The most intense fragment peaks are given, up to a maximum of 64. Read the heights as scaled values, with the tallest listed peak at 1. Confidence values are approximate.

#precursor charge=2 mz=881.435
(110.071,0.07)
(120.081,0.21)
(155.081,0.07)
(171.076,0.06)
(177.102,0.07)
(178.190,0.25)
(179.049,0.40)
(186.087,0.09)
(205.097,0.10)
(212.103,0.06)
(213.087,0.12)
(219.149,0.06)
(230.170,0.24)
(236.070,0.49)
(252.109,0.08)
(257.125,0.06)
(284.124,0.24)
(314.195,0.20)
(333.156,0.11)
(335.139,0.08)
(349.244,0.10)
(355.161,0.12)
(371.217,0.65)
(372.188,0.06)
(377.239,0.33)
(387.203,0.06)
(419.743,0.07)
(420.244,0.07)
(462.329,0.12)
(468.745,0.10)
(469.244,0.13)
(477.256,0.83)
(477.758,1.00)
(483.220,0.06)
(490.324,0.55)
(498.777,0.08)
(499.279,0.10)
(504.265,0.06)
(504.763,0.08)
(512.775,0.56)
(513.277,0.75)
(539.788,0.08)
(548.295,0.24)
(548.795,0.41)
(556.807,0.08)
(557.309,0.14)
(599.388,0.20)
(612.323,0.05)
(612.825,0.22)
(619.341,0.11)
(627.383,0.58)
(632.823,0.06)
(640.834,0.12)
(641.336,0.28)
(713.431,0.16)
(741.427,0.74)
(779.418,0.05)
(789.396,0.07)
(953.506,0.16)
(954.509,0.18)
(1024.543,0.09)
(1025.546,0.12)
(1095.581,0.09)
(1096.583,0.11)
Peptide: [TMT6plex]-FLHNPDAAQGFVGC[Carbamidomethyl]
Posterior probability: 0.99
Formula: C76[13C]4H117N20[15N]O22S | Intensity explained: 54% | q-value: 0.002 | Protein match: Methanethiol oxidase (SELENBP1, Q13228) | Location: 255-268 | Cleavage: one end was not made by the enzyme
Ions assigned: immonium H 110.071, immonium F 120.081, internal-GF-CO 177.102, y1 179.049, internal-QG 186.087, internal-GF 205.097, internal-NP 212.103, internal-PD 213.087, cleaved tag 230.170, y2 236.070, internal-HN 252.109, internal-AQG 257.125, internal-PDA 284.124, internal-QGF 333.156, y3 335.139, a1 349.244, internal-PDAA 355.161, b1 377.239, a2 462.329, internal-PDAAQ 483.220, b2 490.324, b7-NH3++ 504.265, b7-NH3++ M+1 504.763, b7++ 512.775, b8++ 548.295, a3 599.388, b9++ 612.323, b3 627.383, b10++ 640.834, a4 713.431, b4 741.427, b6 953.506, b6 M+1 954.509, b7 1024.543, b8 1095.581, b8 M+1 1096.583

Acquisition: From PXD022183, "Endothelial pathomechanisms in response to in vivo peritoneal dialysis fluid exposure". Material from Homo sapiens was analysed. Enzymatic digestion was performed using trypsin. Acquired on Q Exactive with HCD.